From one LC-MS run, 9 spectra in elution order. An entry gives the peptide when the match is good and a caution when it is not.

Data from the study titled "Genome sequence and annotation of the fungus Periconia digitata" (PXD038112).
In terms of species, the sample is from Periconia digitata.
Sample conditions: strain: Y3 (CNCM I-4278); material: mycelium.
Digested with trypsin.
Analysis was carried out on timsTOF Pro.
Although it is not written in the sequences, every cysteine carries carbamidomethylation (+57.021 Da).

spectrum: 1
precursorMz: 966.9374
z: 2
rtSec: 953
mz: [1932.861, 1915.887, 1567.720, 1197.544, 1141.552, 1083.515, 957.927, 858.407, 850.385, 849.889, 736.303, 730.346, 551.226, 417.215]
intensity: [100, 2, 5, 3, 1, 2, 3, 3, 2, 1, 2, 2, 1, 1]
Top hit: SFMGGAGGAGGPGAGAGAGQGGAGR
Probability: 90%
Mass error: -2.8 ppm | Backbone bonds with an ion: 8 of 24
Peak annotations: y5 (417.22), b6 (551.23), y9 (730.35), b9 (736.30), y23 2+ (849.89), y11 (858.41), precursor-H2O 2+ (957.93), y14 (1083.52), y16 (1197.54), y22 (1567.72), precursor (1932.86)

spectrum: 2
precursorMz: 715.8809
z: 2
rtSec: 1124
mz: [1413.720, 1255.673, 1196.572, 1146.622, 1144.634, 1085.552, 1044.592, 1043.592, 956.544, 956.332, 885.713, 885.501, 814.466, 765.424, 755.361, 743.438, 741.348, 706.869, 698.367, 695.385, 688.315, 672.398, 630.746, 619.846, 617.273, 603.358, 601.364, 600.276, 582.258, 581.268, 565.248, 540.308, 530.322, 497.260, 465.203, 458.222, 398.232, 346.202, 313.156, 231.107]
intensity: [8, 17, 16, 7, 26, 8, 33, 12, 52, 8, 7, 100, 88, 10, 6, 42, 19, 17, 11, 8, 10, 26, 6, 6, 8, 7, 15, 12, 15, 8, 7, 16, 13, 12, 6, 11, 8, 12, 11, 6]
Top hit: GTQTSAAAAAAAIAQK
Probability: 99%
Mass error: -3.7 ppm | Backbone bonds with an ion: 10 of 15
Peak annotations: y3 (346.20), y5 (530.32), y6 (601.36), b7 (617.27), y7 (672.40), b8 (688.32), precursor-H2O 2+ (706.87), b9-H2O (741.35), y8 (743.44), y9 (814.47), y10 (885.50), y11 (956.54), y12 (1043.59), b13 (1085.55), y13 (1144.63), y14-NH3 (1255.67)

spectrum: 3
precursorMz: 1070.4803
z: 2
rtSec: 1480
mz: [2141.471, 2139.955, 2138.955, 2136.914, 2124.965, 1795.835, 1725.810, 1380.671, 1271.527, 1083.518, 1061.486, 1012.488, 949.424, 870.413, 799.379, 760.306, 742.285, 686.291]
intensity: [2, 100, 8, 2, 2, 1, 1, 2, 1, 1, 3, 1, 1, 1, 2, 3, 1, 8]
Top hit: QESAQSEPEAAAAALPDPDDK
Probability: 90%
Mass error: -6.7 ppm | Backbone bonds with an ion: 7 of 20
Peak annotations: y6 (686.29), b7-H2O (742.29), b7 (760.31), y7 (799.38), y8 (870.41), y10 (1012.49), precursor-H2O 2+ (1061.49), y11 (1083.52), y14 (1380.67), y18 (1795.84), precursor (2139.96)

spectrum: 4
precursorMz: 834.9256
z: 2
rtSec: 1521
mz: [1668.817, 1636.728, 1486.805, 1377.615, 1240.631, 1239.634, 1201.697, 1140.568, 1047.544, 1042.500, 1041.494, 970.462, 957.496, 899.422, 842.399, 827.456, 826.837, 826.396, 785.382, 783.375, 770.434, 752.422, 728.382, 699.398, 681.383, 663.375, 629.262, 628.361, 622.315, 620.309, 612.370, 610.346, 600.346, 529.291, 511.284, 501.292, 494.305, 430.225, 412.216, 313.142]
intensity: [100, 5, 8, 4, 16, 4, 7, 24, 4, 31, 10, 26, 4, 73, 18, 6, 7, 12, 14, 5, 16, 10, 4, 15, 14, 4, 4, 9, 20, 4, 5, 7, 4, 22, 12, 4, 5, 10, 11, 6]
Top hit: SAATVVVAAGGYPGSYAK
Probability: 90%
Mass error: -9.1 ppm | Backbone bonds with an ion: 8 of 17
Peak annotations: b5-H2O (412.22), b5 (430.23), b6-H2O (511.28), b6 (529.29), b7-H2O (610.35), y13 2+ (620.31), y6 (622.32), b7 (628.36), b8-H2O (681.38), b8 (699.40), b9-H2O (752.42), b9 (770.43), y7 (785.38), b10 (827.46), y8 (842.40), y9 (899.42), y10 (970.46), y11 (1041.49), b12 (1047.54), y12 (1140.57), y13 (1239.63)

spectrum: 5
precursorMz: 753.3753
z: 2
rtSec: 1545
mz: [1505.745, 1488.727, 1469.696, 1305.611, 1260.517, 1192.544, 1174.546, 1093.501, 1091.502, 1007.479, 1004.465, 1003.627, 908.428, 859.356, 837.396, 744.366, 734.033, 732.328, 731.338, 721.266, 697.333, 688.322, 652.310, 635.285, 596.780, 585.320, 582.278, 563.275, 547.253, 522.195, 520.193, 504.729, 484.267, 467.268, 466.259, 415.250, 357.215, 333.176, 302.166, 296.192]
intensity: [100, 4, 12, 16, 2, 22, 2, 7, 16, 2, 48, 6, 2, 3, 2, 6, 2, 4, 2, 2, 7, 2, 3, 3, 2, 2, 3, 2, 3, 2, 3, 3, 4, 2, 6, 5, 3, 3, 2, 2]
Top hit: LSLTSPACTEIGEK
Probability: 90%
Mass error: -5.5 ppm | Backbone bonds with an ion: 5 of 13
Peak annotations: b3-H2O (296.19), y3 (333.18), b4 (415.25), b5-H2O (484.27), y11 2+ (596.78), y13-NH3 2+ (688.32), precursor-H2O 2+ (744.37), y9 (1004.47), y10 (1091.50), y11-H2O (1174.55), y11 (1192.54), y12 (1305.61), precursor (1505.75)

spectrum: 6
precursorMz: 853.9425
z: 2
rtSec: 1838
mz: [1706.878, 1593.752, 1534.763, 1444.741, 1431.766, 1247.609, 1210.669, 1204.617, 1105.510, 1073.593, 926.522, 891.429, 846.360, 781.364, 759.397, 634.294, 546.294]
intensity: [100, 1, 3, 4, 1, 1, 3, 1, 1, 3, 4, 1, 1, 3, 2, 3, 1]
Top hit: YVYAHFPINVNIEK
Probability: 90%
Mass error: -7.2 ppm | Backbone bonds with an ion: 6 of 13
Peak annotations: b5 (634.29), b6 (781.36), y8 (926.52), y9 (1073.59), b10 (1204.62), y10 (1210.67), b12 (1431.77), y12 (1444.74), precursor (1706.88)

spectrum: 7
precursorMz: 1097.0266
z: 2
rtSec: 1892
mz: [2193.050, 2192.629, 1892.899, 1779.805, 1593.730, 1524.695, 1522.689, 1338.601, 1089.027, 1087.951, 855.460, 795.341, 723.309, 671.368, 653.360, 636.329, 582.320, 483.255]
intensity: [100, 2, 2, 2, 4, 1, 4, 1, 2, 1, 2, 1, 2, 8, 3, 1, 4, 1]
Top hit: NSVISVAPSPSGGVFATGSGDMR
Probability: 90%
Mass error: -6.6 ppm | Backbone bonds with an ion: 6 of 22
Peak annotations: b5-H2O (483.26), b6-H2O (582.32), b7-H2O (653.36), b7 (671.37), y7 (723.31), b9 (855.46), y14 (1338.60), y16 (1522.69), y17 (1593.73), y19 (1779.81), y20 (1892.90), precursor (2193.05)

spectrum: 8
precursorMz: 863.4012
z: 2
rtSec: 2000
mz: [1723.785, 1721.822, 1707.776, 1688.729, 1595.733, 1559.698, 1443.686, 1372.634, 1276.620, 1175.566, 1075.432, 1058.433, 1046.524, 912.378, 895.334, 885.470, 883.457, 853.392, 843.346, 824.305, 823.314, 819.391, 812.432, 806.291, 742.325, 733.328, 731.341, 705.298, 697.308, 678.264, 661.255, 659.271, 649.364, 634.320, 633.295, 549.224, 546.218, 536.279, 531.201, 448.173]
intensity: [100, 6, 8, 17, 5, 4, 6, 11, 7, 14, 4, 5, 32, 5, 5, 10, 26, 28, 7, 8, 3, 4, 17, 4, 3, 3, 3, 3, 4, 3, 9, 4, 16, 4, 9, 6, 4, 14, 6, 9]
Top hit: ELNIYSEMLPCTQK
Probability: 60%
Peak annotations: y5 (633.30)
Likely interfering peptide: FDANTEYAYLQNFK, 2+, precursor 862.40. Ions: y4 (536.28), y5 (649.36), y6 (812.43), b8 (912.38), y8 (1046.52), b9 (1075.43), y9 (1175.57), y10 (1276.62)

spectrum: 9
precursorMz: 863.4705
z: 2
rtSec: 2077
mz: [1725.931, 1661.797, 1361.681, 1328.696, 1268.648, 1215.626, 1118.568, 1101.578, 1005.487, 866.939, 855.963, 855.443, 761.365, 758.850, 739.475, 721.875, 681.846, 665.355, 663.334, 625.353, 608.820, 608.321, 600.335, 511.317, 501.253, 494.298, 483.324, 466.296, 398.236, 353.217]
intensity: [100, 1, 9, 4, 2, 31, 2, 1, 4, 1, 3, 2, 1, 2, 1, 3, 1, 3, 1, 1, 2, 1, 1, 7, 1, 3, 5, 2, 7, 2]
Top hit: LGLNIPLNEVSNSVTR
Probability: 90%
Mass error: -9.1 ppm | Backbone bonds with an ion: 6 of 15
Peak annotations: b4 (398.24), a5 (483.32), b5-NH3 (494.30), b5 (511.32), y11 2+ (608.32), y6 (663.33), y13 2+ (721.88), y9 (1005.49), y10 (1118.57), y11 (1215.63), y12 (1328.70), precursor (1725.93)